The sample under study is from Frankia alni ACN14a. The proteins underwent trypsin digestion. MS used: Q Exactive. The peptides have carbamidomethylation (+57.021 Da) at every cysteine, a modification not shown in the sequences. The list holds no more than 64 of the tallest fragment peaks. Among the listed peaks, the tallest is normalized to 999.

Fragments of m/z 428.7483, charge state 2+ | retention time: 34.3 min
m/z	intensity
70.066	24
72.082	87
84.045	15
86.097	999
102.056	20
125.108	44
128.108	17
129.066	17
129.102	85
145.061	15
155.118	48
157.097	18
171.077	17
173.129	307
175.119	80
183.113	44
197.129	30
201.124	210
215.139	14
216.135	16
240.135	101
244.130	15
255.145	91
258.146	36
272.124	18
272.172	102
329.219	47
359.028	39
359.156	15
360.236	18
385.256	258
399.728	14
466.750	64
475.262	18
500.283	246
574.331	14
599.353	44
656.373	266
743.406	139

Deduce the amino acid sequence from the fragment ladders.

The precursor appears at m/z 428.7483 with charge 2+; its neutral mass is 855.482 Da.

Series: y; read from: C-terminus; start: water plus a proton (19.018):
y1 175.119: +156.101 = R
y2 272.172: +97.053 = P
y3 385.256: +113.084 = L/I
y4 500.283: +115.027 = D
y5 599.353: +99.070 = V
y6 656.373: +57.020 = G
y7 743.406: +87.033 = S
Gap between the last y ion and the whole peptide (MH+): 113.08 = L/I

b ladder, read from the N-terminal end, beginning with a proton (1.007):
b2 201.124: +200.117 = tentatively L/I + S, or T + V, order unknown
b3 258.146: +57.022 = G

The assignment is LSGVDLPR, and calculation gives its mass as 855.481 Da. These steps cannot tell L from I.

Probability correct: 99%
Explained peaks: immonium L/I at 86.097, a2 at 173.129, y6 at 656.373, y3 at 385.256, y4 at 500.283, b2 at 201.124, y7 at 743.406, y2 at 272.172, b3-H2O at 240.135, y2-NH3 at 255.145, immonium V at 72.082, int(GV-CO) at 129.102, y1 at 175.119, y5 at 599.353, b2-H2O at 183.113, b3 at 258.146, immonium P at 70.066, int(GVD) at 272.124, int(GV) at 157.097, int(SGV) at 244.130, int(SG) at 145.061, int(SGVD) at 359.156